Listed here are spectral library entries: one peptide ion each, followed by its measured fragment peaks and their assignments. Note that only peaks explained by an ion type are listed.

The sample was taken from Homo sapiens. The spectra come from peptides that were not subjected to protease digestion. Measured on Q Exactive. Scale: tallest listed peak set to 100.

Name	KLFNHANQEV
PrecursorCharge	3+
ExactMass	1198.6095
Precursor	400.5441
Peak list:
mz = 84.045; int = 84; id = imm E-H2O
mz = 84.081; int = 100; id = imm K-NH3
mz = 86.097; int = 41; id = imm L/I
mz = 101.071; int = 16; id = imm Q
mz = 101.107; int = 3; id = a1
mz = 102.055; int = 48; id = imm E
mz = 110.071; int = 47; id = imm H
mz = 118.086; int = 40; id = y1
mz = 120.081; int = 32; id = imm F
mz = 229.117; int = 8; id = y2-H2O
mz = 323.146; int = 3; id = internal-NHA
mz = 451.205; int = 2; id = internal-HANQ
mz = 470.213; int = 3; id = internal-FNHA
mz = 623.328; int = 8; id = b5-NH3
mz = 640.357; int = 20; id = b5
mz = 697.335; int = 2; id = y6
mz = 711.390; int = 7; id = b6
mz = 808.409; int = 12; id = b7-NH3
mz = 825.422; int = 28; id = b7
mz = 936.467; int = 13; id = b8-NH3
mz = 953.488; int = 8; id = b8
How sure: secure

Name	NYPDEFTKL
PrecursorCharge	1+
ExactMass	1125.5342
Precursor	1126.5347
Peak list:
mz = 84.045; int = 7; id = imm E-H2O
mz = 84.081; int = 28; id = imm K-NH3
mz = 86.096; int = 13; id = imm L/I
mz = 102.055; int = 4; id = imm E
mz = 120.080; int = 11; id = imm F
mz = 136.075; int = 17; id = imm Y
mz = 250.117; int = 37; id = a2
mz = 260.196; int = 24; id = y2
mz = 278.112; int = 13; id = b2
mz = 342.128; int = 100; id = internal-PDE
mz = 359.207; int = 5; id = internal-FTK-H2O
mz = 361.244; int = 13; id = y3
mz = 375.164; int = 8; id = b3
mz = 377.217; int = 3; id = internal-FTK
mz = 378.165; int = 4; id = internal-EFT
mz = 392.145; int = 7; id = internal-DEF
mz = 473.164; int = 3; id = b4-NH3
mz = 489.195; int = 46; id = internal-PDEF
mz = 493.192; int = 3; id = internal-DEFT
mz = 505.190; int = 4; id = internal-YPDE
mz = 508.310; int = 11; id = y4
mz = 590.243; int = 21; id = internal-PDEFT
mz = 602.208; int = 6; id = b5-NH3
mz = 619.235; int = 3; id = b5
mz = 619.343; int = 4; id = y5-H2O
mz = 637.354; int = 9; id = y5
mz = 718.340; int = 12; id = internal-PDEFTK
mz = 738.307; int = 3; id = a6
mz = 766.300; int = 3; id = b6
mz = 831.419; int = 5; id = y7-H2O
mz = 849.435; int = 28; id = y7
How sure: probable

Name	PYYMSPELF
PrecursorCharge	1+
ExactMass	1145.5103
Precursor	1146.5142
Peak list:
mz = 84.044; int = 12; id = imm E-H2O
mz = 86.096; int = 39; id = imm L/I
mz = 102.055; int = 8; id = imm E
mz = 104.053; int = 4; id = imm M
mz = 120.080; int = 34; id = imm F
mz = 136.075; int = 56; id = imm Y
mz = 157.096; int = 5; id = internal-SP-CO
mz = 166.085; int = 13; id = y1
mz = 185.091; int = 14; id = internal-SP
mz = 199.106; int = 14; id = internal-PE-CO
mz = 219.079; int = 6; id = internal-MS
mz = 227.101; int = 62; id = internal-PE
mz = 233.127; int = 64; id = a2
mz = 243.130; int = 8; id = internal-EL
mz = 261.122; int = 100; id = b2
mz = 267.113; int = 5; id = internal-YM-CO
mz = 279.168; int = 10; id = y2
mz = 295.110; int = 5; id = internal-YM
mz = 296.122; int = 4; id = internal-SPE-H2O
mz = 299.136; int = 5; id = internal-YY-CO
mz = 314.133; int = 19; id = internal-SPE
mz = 316.129; int = 3; id = internal-MSP
mz = 327.131; int = 8; id = internal-YY
mz = 340.185; int = 32; id = internal-PEL
mz = 382.138; int = 8; id = internal-YMS
mz = 424.183; int = 59; id = b3
mz = 427.216; int = 3; id = internal-SPEL
mz = 505.262; int = 15; id = y4
mz = 527.229; int = 5; id = a4
mz = 555.224; int = 5; id = b4
mz = 642.254; int = 6; id = b5
How sure: secure

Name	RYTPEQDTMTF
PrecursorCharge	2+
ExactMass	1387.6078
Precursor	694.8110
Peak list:
mz = 101.071; int = 28; id = imm Q
mz = 102.055; int = 15; id = imm E
mz = 104.053; int = 60; id = imm M
mz = 120.080; int = 100; id = imm F
mz = 136.075; int = 61; id = imm Y
mz = 166.086; int = 98; id = y1
mz = 205.099; int = 18; id = internal-TM-CO
mz = 227.101; int = 9; id = internal-PE
mz = 233.094; int = 27; id = internal-TM
mz = 249.121; int = 19; id = y2-H2O
mz = 267.133; int = 87; id = y2
mz = 320.171; int = 10; id = b2
mz = 355.160; int = 9; id = internal-PEQ
mz = 393.223; int = 12; id = a3
mz = 421.218; int = 60; id = b3
mz = 470.186; int = 12; id = internal-PEQD
mz = 647.312; int = 55; id = b5
mz = 747.380; int = 11; id = a6
mz = 775.373; int = 32; id = b6
mz = 873.369; int = 9; id = b7-NH3
mz = 890.397; int = 97; id = b7
mz = 963.450; int = 17; id = a8
mz = 973.434; int = 57; id = b8-H2O
mz = 991.446; int = 91; id = b8
mz = 1094.488; int = 72; id = a9
mz = 1122.487; int = 37; id = b9
How sure: secure